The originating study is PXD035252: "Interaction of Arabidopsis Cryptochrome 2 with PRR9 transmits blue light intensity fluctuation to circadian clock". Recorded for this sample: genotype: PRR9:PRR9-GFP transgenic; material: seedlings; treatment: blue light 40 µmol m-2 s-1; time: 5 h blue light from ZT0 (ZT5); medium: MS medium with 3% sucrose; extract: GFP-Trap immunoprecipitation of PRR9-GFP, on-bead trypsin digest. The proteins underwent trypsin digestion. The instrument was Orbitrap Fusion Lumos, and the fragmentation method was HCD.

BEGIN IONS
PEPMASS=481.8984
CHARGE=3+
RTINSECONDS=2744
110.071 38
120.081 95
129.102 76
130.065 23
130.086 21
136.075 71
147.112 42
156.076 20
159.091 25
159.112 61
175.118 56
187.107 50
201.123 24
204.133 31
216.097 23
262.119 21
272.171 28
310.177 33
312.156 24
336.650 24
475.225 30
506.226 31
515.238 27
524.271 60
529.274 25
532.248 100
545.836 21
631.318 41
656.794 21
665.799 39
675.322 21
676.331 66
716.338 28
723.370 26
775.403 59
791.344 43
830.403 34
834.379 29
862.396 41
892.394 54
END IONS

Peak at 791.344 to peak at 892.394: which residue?
The peaks are 101.050 apart, matching threonine (T) with residue mass 101.048.

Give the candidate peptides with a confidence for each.
LPGFHTC(cam)VGGGGER
Assignment confidence: 99%

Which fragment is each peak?
y6 532.248, imm. F 120.081, y1 175.118, y9 892.394, y8 791.344, y7 631.318, y13^2 665.799, imm. H 110.071, y10-H2O^2 506.226, y5 475.225, y10^2 515.238, y13-H2O^2 656.794

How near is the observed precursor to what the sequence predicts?
The mass error is +0.6 ppm, as the calculated m/z is 481.8981.

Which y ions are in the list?
y1, y5, y6, y7, y8, y9, y10 and y13.

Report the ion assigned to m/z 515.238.
That's y10^2 at m/z 515.238, in other words the last 10 residues (HTCVGGGGER), charge 2+.